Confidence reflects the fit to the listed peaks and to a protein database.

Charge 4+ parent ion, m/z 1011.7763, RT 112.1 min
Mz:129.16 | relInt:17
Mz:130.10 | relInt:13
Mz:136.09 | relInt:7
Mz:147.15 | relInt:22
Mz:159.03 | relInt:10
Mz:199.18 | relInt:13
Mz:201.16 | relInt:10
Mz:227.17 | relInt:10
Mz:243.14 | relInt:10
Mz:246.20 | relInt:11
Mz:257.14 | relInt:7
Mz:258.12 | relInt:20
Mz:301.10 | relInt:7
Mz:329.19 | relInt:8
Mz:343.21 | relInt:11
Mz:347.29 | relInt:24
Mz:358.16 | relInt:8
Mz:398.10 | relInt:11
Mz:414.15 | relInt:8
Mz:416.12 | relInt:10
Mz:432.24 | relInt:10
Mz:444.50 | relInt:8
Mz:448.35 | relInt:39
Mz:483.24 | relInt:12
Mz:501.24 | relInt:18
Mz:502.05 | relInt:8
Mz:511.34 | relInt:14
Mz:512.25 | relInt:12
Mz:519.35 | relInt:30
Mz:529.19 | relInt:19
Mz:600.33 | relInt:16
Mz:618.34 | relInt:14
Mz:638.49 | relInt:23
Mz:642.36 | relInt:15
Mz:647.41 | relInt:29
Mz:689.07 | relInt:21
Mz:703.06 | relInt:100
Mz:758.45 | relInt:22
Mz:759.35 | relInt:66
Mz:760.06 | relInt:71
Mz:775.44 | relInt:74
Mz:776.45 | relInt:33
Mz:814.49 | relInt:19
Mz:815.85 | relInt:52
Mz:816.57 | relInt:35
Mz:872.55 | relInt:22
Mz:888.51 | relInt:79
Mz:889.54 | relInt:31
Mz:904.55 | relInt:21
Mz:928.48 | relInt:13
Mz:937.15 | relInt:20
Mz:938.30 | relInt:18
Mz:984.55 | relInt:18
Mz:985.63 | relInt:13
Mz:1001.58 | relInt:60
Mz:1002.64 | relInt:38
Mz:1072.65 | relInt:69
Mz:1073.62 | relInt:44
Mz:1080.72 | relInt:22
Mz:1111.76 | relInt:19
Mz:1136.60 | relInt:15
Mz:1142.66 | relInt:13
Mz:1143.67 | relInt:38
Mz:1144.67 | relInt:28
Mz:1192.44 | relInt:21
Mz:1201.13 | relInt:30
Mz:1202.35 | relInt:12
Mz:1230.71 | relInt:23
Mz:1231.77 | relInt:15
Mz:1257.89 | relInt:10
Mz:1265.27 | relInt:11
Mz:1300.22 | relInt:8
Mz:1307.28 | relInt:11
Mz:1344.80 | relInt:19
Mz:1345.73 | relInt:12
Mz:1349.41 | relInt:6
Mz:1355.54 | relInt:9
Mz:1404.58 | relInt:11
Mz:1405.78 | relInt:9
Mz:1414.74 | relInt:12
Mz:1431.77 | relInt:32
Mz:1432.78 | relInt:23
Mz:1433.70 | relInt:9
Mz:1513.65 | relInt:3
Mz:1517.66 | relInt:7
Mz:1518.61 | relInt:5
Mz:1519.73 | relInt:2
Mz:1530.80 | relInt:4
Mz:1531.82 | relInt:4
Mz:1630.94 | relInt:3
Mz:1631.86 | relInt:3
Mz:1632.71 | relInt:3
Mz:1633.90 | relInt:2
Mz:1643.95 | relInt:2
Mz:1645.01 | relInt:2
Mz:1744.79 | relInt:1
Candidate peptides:
  TGVACSVSQAQKDELILEGNDIELVSNSAALIQQATTVK (prob. 99%)
Mods: none | Formula: C171H291N47O63S | Monoisotopic mass: 4043.0733 Da | Precursor error: +0.7 ppm | Share of listed intensity explained: 71% | Cleavages seen: 28 of 38 | Measured neutral mass: 4043.076 Da | Order not shown by the fragments: T1-G2, A4-C5, S6-V7, S8-A10, Q11-D13, G19-I22
Ion assignments:
m/z 129.16: y1-H2O
m/z 147.15: y1
m/z 159.03: b2
m/z 246.20: y2
m/z 258.12: b3
m/z 347.29: y3
m/z 414.15: b5-H2O
m/z 432.24: b5
m/z 448.35: y4
m/z 519.35: y5
m/z 600.33: b7-H2O
m/z 618.34: b7
m/z 638.49: b13++
m/z 647.41: y6
m/z 703.06: b14++
m/z 758.45: y7-NH3
m/z 759.35: b15++
m/z 775.44: y7
m/z 776.45: y7 isotope
m/z 815.85: b16++
m/z 872.55: b17++
m/z 888.51: y8
m/z 889.54: y8 isotope
m/z 904.55: b10
m/z 937.15: b18++
m/z 984.55: y9-NH3
m/z 985.63: y9-NH3 isotope
m/z 1001.58: y9
m/z 1002.64: y9 isotope
m/z 1072.65: y10
m/z 1073.62: y10 isotope
m/z 1136.60: b22++
m/z 1143.67: y11
m/z 1144.67: y11 isotope
m/z 1201.13: b23++
m/z 1230.71: y12
m/z 1231.77: y12 isotope
m/z 1257.89: b24++
m/z 1307.28: b25++
m/z 1344.80: y13
m/z 1345.73: y13 isotope
m/z 1404.58: b14
m/z 1414.74: y14-NH3
m/z 1431.77: y14
m/z 1432.78: y14 isotope
m/z 1517.66: b15
m/z 1518.61: b15 isotope
m/z 1530.80: y15
m/z 1531.82: y15 isotope
m/z 1630.94: b16
m/z 1631.86: b16 isotope
m/z 1643.95: y16
m/z 1645.01: y16 isotope

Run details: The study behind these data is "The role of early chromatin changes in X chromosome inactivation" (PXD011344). In terms of species, the sample is from Mus musculus. Recorded for this sample: strain: TX1072 female embryonic stem cell line or derived clone; material: embryonic stem cell nuclear extract; extract: anti-FLAG immunoprecipitation, on-bead digest. Protease for the digest: trypsin. Measured on Orbitrap Fusion (HCD). Fragment masses are of low resolution, good to about 0.5 m/z.